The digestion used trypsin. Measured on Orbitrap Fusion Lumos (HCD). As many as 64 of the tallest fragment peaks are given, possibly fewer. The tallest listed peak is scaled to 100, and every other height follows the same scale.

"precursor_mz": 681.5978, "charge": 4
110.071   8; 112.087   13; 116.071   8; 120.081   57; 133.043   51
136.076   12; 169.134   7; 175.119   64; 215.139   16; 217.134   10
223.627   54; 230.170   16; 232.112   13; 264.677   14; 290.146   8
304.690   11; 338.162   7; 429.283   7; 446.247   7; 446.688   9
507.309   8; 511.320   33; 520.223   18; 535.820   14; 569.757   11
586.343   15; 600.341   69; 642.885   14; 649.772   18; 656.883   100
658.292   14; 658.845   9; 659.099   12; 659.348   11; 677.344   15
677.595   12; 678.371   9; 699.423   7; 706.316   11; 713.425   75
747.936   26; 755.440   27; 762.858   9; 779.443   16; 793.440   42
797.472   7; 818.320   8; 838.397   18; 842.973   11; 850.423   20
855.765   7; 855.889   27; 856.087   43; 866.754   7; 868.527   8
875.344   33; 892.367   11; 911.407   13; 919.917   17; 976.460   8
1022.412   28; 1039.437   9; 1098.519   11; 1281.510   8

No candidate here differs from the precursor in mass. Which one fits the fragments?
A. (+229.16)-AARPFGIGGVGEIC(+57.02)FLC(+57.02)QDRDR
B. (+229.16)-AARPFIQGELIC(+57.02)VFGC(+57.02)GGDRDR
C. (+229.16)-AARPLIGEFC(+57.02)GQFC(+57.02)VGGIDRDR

Answer: B, (+229.16)-AARPFIQGELIC(+57.02)VFGC(+57.02)GGDRDR. b and y ions matched: 8 for A, 26 for B and 7 for C.

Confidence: near certain
Explained peaks:
* 656.883 = b10^2
* 713.425 = b11^2
* 600.341 = b9^2
* 175.119 = y1
* 120.081 = imm F
* 223.627 = y3^2
* 133.043 = imm C(cam)
* 793.440 = b12^2
* 875.344 = y8-NH3
* 511.320 = b3-NH3
* 1022.412 = y9-NH3
* 755.440 = b5-NH3
* 855.889 = y15^2
* 850.423 = b21^3
* 649.772 = y11^2
* 520.223 = y9^2
* 919.917 = y16^2
* 230.170 = whole tag
* 677.344 = prec-NH3^4
* 535.820 = b8^2
* 658.292 = y6-NH3
* 264.677 = b3^2
* 911.407 = y16-NH3^2
* 112.087 = imm R-NH3
* 677.595 = prec-NH3^4 M+1
* 842.973 = b13^2
* 569.757 = y10^2
* 892.367 = y8
* 1098.519 = y19^2
* 706.316 = y12^2
* 304.690 = b4-NH3^2
* 762.858 = y13^2
* 1039.437 = y9
* 446.688 = y8^2
* 507.309 = b7^2
* 868.527 = b6-NH3
* 818.320 = y7-NH3
* 290.146 = y2
* 1281.510 = y11-NH3
* 976.460 = y17^2
* 446.247 = y3
* 338.162 = y6^2